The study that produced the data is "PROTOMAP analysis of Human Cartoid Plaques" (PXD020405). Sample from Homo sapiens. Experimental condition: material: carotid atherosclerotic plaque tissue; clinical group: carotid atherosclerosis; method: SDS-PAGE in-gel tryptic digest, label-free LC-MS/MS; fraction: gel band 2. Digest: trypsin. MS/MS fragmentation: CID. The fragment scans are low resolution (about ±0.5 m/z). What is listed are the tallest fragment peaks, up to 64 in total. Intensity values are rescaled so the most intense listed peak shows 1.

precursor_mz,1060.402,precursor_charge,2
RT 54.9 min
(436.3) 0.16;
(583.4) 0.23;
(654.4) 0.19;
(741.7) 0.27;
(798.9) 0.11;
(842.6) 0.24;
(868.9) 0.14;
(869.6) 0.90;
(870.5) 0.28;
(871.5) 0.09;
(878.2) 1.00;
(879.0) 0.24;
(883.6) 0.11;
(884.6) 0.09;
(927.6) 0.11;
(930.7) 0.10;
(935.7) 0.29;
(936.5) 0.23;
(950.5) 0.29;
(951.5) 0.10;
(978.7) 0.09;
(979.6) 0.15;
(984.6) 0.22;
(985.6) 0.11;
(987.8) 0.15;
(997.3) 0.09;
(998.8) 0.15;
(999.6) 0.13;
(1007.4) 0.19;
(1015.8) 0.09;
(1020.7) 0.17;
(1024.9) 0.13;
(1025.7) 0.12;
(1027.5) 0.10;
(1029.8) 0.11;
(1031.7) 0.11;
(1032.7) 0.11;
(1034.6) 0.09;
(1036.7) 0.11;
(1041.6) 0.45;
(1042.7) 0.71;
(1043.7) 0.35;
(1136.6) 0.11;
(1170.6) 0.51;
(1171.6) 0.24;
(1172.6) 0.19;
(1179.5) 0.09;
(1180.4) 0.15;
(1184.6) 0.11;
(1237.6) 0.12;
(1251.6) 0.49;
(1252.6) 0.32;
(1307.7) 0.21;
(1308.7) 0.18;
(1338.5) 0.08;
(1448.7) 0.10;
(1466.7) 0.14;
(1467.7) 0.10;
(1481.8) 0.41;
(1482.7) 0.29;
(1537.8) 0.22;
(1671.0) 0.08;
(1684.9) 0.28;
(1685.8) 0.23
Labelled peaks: y3 = 436.3, y4 = 583.4, y5 = 654.4, y12^2 = 741.7, y13^2 = 798.9, y14^2 = 842.6, y7 = 869.6, y7 13C = 870.5, y15^2 = 878.2, y16^2 = 935.7, b8 = 950.5, b8 13C = 951.5, y8 = 984.6, y8 13C = 985.6, b9 = 1007.4, b10 = 1136.6, y10 = 1170.6, y10 13C = 1171.6, b11 = 1251.6, b11 13C = 1252.6, y11 = 1307.7, y11 13C = 1308.7, b12 = 1338.5, b13-H2O = 1448.7, b13 = 1466.7, b13 13C = 1467.7, y12 = 1481.8, y12 13C = 1482.7, b15 = 1684.9, b15 13C = 1685.8
Peptide candidates:
1. YSDASDC(+71.04)HGEDSQAFC(+57.02)EK, very likely
Modified residues: propionamide on C7 and carbamidomethylation on C16
Chemical formula: C85H122N24O36S2
Calculated mass: 2118.7895 Da
Intensity explained: 60%
Bonds covered: 14 of 17
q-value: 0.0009
Protein: Alpha-2-macroglobulin (A2M, P01023)
Position in protein: 272-289
Protein's organism: Homo sapiens
Observed mass: 2118.789 Da